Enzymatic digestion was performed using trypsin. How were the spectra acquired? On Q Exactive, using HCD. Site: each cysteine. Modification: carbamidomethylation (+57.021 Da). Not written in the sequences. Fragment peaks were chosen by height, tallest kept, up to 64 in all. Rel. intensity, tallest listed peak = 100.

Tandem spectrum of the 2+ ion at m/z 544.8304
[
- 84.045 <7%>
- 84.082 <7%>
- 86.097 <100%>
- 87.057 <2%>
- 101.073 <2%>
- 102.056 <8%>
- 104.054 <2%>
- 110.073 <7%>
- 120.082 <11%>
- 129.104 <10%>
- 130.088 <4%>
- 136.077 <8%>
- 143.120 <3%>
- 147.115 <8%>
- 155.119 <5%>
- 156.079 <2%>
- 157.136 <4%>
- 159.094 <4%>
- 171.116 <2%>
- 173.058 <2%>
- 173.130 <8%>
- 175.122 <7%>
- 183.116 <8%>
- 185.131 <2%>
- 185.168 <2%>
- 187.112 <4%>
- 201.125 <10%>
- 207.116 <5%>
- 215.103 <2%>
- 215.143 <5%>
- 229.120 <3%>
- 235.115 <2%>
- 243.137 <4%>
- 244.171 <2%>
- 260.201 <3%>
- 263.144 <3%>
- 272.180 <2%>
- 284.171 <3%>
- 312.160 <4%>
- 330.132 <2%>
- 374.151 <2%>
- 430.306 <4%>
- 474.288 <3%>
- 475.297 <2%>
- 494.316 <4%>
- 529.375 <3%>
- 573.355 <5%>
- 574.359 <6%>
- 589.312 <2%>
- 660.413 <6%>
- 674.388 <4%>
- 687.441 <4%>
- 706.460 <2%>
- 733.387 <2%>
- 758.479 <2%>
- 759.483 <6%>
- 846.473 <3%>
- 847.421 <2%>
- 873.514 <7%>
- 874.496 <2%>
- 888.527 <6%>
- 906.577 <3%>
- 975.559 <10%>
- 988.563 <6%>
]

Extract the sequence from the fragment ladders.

Since the precursor at m/z 544.8304 has charge 2+, its neutral mass is 1087.646 Da.

y series, read from the C-terminus, starting from water plus a proton (19.018):
y1 147.115: +128.097 = K
y2 260.201: +113.086 = L/I
y4 430.306: +170.105 = a gap that fits A + V, or G + L/I (order open)
y5 529.375: +99.069 = V
y6 660.413: +131.038 = M
y7 759.483: +99.070 = V
y8 888.527: +129.044 = E
y9 975.559: +87.032 = S
Between the last y ion and the whole peptide (MH+): 113.09 = L/I

So far the sequence reads LSEVMV<gap 170.105>LK, with masses in place of the unread parts. Leu and Ile weigh the same, so both are written L.

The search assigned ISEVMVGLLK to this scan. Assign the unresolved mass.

- GL: calculated 170.106, observed 170.105
The whole peptide comes to 1087.631 Da, against 1087.646 measured.

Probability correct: 0.99
Explained peaks:
| m/z | ion |
|---|---|
| 147.12 | y1 +K |
| 260.20 | y2 +L |
| 430.31 | y4 +GL |
| 529.38 | y5 +V |
| 660.41 | y6 +M |
| 759.48 | y7 +V |
| 888.53 | y8 +E |
| 975.56 | y9 +S |
| 201.13 | b2 +IS |
| 129.10 | y1-H2O |
| 130.09 | y1-NH3 |
| 183.12 | b2-H2O |
| 312.16 | b3-H2O |
| 173.13 | a2 |
| 143.12 | internal GL-CO |
| 171.12 | internal GL |
| 229.12 | internal EV |
| 84.05 | immonium E-H2O |
| 84.08 | immonium K-NH3 |
| 86.10 | immonium L/I |
| 102.06 | immonium E |
| 104.05 | immonium M |